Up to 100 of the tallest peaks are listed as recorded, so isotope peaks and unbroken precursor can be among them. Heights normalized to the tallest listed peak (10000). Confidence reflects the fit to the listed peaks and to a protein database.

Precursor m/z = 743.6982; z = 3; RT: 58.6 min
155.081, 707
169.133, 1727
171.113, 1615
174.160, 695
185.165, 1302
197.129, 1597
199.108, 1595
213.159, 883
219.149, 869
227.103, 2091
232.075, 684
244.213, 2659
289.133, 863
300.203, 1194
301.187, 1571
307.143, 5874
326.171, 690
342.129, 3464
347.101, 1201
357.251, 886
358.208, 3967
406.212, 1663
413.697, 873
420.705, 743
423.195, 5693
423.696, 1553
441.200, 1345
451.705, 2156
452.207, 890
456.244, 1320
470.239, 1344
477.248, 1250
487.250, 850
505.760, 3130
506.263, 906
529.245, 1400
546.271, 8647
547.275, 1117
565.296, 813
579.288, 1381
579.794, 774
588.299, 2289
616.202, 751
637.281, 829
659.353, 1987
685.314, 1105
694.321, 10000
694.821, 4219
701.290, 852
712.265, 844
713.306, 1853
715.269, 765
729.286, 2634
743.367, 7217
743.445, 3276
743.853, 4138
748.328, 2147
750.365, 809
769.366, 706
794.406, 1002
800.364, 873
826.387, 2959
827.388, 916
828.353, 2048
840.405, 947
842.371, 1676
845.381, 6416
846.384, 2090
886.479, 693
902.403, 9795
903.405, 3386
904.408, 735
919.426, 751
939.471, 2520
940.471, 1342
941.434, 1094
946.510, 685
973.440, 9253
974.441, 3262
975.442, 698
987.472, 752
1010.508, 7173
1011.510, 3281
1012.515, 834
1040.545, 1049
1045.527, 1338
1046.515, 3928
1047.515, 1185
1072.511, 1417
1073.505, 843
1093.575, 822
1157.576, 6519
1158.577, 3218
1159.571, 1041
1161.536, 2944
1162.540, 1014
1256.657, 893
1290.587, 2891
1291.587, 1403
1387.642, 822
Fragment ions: 155.081: int(GP) | 171.113: b2 | 301.187: y3 | 358.208: y4 | 413.697: b8 2+ | 423.195: y8 2+ | 423.696: y8 2+ isotope | 451.705: y9 2+ | 452.207: y9 2+ isotope | 470.239: b9 2+ | 487.250: y5 | 505.760: b10 2+ | 506.263: b10 2+ isotope | 579.288: b11 2+ | 579.794: b11 2+ isotope | 588.299: y6 | 713.306: b7 | 748.328: y7 | 826.387: b8 | 827.388: b8 isotope | 828.353: y8-NH3 | 845.381: y8 | 846.384: y8 isotope | 902.403: y9 | 903.405: y9 isotope | 904.408: y9 2nd isotope | 939.471: b9 | 940.471: b9 isotope | 946.510: b10-CH4SO | 973.440: y10 | 974.441: y10 isotope | 975.442: y10 2nd isotope | 1010.508: b10 | 1011.510: b10 isotope | 1012.515: b10 2nd isotope | 1072.511: y11 | 1073.505: y11 isotope | 1093.575: b11-CH4SO | 1157.576: b11 | 1158.577: b11 isotope | 1159.571: b11 2nd isotope | 1256.657: b12
First choice: AVNM[Oxidation]SGHIIAFVAGPC[Carbamidomethyl]TEGPGK
Confidence: very high, 99%
PTMs: oxidation on M4 and carbamidomethylation on C16
Molecular formula: C96H153N27O30S2
Share of listed intensity explained: 49%
Source protein: Protein transport protein SEC23 (EHI_008730, A0A8U0WPW4)
Observed mass: 2228.073 Da
Order taken from the database: A1-V2, N3-H7, P20-K22

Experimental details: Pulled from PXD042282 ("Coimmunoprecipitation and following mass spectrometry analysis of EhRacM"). The specimen is from Entamoeba histolytica HM-1:IMSS. Conditions of this sample: strain: HM-1:IMSS; material: trophozoites; genotype: HA-EhRacM overexpression; treatment: DSP crosslinking; medium: BIS medium; extract: anti-HA co-immunoprecipitation eluate. Proteins were cut into peptides with trypsin. The mass spectrometer was Orbitrap Fusion Lumos.